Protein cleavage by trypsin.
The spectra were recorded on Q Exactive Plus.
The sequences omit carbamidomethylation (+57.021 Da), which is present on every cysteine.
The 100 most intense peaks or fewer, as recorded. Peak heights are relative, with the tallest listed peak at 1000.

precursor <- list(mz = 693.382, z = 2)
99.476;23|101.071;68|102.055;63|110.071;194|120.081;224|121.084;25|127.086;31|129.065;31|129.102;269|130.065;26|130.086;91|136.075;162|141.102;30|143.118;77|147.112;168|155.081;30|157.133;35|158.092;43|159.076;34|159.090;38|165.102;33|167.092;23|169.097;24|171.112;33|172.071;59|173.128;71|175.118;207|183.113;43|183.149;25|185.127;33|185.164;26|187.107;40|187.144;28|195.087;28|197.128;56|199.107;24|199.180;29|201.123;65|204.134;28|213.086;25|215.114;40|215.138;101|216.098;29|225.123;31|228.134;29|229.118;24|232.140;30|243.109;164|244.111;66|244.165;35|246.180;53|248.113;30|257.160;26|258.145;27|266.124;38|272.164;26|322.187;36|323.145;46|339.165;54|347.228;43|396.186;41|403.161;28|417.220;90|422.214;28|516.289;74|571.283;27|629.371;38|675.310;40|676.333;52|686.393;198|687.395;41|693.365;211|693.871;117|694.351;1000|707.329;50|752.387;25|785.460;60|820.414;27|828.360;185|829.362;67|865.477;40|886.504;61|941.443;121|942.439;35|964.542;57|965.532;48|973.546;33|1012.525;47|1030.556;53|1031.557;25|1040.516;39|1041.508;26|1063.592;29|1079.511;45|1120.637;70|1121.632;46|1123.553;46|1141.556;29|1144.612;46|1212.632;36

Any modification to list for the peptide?
No, there is none to report.

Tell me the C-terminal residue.
R (arginine).

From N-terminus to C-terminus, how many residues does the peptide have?
13 residues long.

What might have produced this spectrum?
{"GAHGVVLVYDVTR": "firm"}

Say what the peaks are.
101.071 is a2, 110.071 is imm(H), 129.065 is b2, 136.075 is imm(Y), 158.092 is y1-NH3, 175.118 is y1, 248.113 is b3-H2O, 266.124 is b3, 323.145 is b4, 422.214 is b5, 752.387 is y6, 865.477 is y7, 964.542 is y8, 1120.637 is y10, 1121.632 is y10 iso1